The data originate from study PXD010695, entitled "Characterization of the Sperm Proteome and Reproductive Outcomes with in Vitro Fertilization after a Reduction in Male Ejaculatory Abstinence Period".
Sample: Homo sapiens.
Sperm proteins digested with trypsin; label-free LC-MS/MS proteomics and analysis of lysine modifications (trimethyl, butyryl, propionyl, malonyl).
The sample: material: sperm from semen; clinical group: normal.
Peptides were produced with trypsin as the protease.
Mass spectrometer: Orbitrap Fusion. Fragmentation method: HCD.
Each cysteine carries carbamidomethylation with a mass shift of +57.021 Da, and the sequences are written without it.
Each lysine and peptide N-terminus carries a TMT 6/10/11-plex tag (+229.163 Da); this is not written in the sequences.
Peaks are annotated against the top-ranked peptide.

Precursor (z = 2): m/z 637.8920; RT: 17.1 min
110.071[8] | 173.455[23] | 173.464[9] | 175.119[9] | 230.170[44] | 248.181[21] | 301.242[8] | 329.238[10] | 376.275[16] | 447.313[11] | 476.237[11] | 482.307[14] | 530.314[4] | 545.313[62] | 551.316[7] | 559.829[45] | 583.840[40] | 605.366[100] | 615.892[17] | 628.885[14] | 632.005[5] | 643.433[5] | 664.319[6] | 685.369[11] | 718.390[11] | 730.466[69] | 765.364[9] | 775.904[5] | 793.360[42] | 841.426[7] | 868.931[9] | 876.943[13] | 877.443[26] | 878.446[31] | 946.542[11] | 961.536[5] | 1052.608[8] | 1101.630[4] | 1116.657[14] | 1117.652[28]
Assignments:
ion	m/z
y1 +K	376.275
y2 +A	447.313
y5 +PSV	730.466
y7 +TD	946.542
b1 +V	329.238
b3 +TD	545.313
a1	301.242
precursor-H2O²⁺	628.885
tag ion	230.170
Interpretation: VTDPSVAK
Chance of being right: 98%
Mods: only the fixed ones | Calculated mass: 1273.7647 Da | Precursor error: +3.7 ppm | Matched intensity: 31% | Bonds covered: 4 of 7 | From protein: Protein O-GlcNAcase (OGA, O60502) | Protein positions: 851-858 | Precursor neutral mass: 1273.769 Da